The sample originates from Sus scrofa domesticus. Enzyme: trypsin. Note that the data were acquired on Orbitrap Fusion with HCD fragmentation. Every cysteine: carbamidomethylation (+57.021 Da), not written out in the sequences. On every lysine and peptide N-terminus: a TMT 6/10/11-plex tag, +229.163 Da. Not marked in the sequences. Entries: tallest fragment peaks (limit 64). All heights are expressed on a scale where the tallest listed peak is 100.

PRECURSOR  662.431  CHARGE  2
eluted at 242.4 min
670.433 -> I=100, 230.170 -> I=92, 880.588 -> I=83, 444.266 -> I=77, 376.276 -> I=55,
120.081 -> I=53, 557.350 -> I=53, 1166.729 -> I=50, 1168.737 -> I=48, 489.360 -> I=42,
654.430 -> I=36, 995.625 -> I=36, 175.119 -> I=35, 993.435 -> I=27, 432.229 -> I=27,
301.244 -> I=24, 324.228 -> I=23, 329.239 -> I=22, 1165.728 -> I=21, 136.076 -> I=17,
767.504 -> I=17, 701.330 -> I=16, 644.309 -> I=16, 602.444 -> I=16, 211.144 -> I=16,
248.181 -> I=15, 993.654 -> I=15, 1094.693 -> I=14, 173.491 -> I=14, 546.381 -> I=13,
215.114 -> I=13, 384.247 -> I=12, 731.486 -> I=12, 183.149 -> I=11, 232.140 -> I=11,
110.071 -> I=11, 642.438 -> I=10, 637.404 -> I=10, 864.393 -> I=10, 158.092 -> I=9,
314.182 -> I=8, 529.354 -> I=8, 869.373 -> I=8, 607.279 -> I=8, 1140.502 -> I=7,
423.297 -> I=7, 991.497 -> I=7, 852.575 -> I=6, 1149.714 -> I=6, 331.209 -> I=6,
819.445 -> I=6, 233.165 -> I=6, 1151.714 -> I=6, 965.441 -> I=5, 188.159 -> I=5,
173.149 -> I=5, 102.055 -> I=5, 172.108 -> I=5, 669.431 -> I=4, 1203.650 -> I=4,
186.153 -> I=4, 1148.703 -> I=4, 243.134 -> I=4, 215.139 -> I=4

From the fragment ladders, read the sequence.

The precursor appears at m/z 662.431 with charge 2+; its neutral mass is 1322.847 Da.

Reading the y ions from the C-terminus, with water plus a proton (19.018) as the start:
y1 175.119: +156.101 = R
y2 232.140: +57.021 = G
y3 331.209: +99.069 = V
y 654.430: +323.221 = a gap that this step does not resolve
y 995.625: +341.195 = a gap that this step does not resolve
Subtract the last y ion from the whole peptide (MH+): 328.23 = V with the terminal +229.16

Reading the b ions from the N-terminus, with a proton (1.007) as the start:
b1 329.239: +328.232 = V with the terminal +229.16
b2 444.266: +115.027 = D
b3 557.350: +113.084 = L/I
b4 670.433: +113.083 = L/I
b 993.654: +323.221 = a gap that this step does not resolve
Step from the final b ion to the whole peptide (MH+ - H2O): 312.19 = maybe R + R

So far the sequence reads VDLL[gap 323.221]VGR, with masses in place of the unread parts. Each L may be isoleucine.

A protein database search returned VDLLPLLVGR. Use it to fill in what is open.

Gap 323.221 -> PLL (323.221)
Calculated mass 1322.849 Da; observed 1322.847 Da.

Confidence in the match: high, 99%
Annotation: 670.433: b4, 230.170: cleaved tag, 444.266: b2, 557.350: b3, 654.430: y6, 995.625: y9, 175.119: y1, 301.244: a1, 324.228: LLP internal, 329.239: b1, 211.144: LP internal, 993.654: b7, 215.114: y2-NH3, 183.149: LP-CO internal, 232.140: y2, 642.438: a4, 637.404: y6-NH3, 158.092: y1-NH3, 314.182: y3-NH3, 529.354: a3, 423.297: PLLV internal, 331.209: y3